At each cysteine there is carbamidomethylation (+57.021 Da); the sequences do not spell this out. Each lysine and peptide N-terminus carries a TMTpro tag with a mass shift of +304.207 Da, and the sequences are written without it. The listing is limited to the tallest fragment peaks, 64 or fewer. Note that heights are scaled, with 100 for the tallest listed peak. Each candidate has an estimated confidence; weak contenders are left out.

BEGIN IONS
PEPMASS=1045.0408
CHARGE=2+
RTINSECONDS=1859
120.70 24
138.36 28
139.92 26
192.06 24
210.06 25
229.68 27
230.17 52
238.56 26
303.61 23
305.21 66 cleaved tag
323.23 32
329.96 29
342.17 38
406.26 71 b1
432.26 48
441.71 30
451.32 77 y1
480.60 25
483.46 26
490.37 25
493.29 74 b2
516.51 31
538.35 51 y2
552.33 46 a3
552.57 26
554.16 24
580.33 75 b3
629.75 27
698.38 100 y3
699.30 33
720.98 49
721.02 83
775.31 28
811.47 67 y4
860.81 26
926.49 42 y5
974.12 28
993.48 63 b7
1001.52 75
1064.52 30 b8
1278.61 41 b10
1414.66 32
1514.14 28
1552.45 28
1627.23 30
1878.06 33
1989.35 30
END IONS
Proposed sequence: TSSPNSDAVDICSK [99%]
Modified residues: only the fixed ones
Calculated mass: 2088.0654 Da
Mass error: +0.8 ppm
Residues the ladder does not order: P4-D7

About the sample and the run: The sample material stems from Rattus norvegicus. Sample conditions: material: whole brain. Protease: trypsin. These are HCD spectra acquired on Orbitrap Fusion.